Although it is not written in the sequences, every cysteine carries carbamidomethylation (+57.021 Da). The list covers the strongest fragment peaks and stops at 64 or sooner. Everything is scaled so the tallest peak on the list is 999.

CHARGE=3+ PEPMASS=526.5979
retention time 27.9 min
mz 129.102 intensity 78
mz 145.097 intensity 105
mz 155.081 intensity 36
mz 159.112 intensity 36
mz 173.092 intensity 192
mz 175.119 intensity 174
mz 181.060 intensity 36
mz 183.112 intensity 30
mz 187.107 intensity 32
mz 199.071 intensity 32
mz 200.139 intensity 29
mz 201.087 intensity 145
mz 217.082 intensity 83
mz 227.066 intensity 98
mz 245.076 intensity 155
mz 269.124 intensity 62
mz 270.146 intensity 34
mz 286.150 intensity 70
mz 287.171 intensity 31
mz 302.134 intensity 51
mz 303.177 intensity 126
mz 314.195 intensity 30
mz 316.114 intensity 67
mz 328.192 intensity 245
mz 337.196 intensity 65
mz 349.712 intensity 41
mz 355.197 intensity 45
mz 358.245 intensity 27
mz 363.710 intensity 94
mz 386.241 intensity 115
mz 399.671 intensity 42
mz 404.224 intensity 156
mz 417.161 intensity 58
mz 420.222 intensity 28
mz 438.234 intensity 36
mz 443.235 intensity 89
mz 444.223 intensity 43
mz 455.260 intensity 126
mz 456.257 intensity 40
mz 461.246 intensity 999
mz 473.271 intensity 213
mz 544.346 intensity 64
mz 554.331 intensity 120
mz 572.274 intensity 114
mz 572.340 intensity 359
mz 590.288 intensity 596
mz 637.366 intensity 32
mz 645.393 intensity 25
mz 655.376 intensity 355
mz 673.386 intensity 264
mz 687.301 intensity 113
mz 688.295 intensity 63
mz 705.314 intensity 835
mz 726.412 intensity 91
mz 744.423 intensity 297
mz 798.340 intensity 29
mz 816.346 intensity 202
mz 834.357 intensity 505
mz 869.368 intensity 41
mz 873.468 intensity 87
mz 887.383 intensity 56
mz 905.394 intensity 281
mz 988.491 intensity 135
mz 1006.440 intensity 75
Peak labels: internal-TA-CO = 145.097 | internal-TA-H2O = 155.081 | internal-SV-CO = 159.112 | internal-TA = 173.092 | y1+ = 175.119 | b2-NH3+ = 183.112 | internal-SV = 187.107 | b2+ = 200.139 | internal-AE = 201.087 | internal-ED-CO = 217.082 | internal-ED-H2O = 227.066 | internal-ED = 245.076 | b3-NH3+ = 270.146 | y2-NH3+ = 286.150 | b3+ = 287.171 | internal-TAE = 302.134 | y2+ = 303.177 | internal-AED = 316.114 | b7-H2O++ = 328.192 | b7++ = 337.196 | a4+ = 358.245 | b8-H2O++ = 363.710 | b4+ = 386.241 | y3+ = 404.224 | internal-TAED = 417.161 | y4-H2O+ = 443.235 | y4-NH3+ = 444.223 | b5-H2O+ = 455.260 | y4+ = 461.246 | b5+ = 473.271 | a6+ = 544.346 | b6-H2O+ = 554.331 | y5-H2O+ = 572.274 | b6+ = 572.340 | y5+ = 590.288 | a7+ = 645.393 | b7-H2O+ = 655.376 | b7+ = 673.386 | y6-H2O+ = 687.301 | y6-NH3+ = 688.295 | y6+ = 705.314 | b8-H2O+ = 726.412 | b8+ = 744.423 | y7-H2O+ = 816.346 | y7+ = 834.357 | b9+ = 873.468 | y8-H2O+ = 887.383 | y8+ = 905.394 | b10+ = 988.491 | y9+ = 1006.440
Proposed sequence: KASVSVTAEDEGTQR, 0.99
Mods: none
Bonds covered: 13 of 14
Protein: Intercellular adhesion molecule 1 (ICAM1, P05362)
Measured neutral mass: 1576.772 Da

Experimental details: The biological material was derived from Homo sapiens. The peptide ions were fragmented by HCD.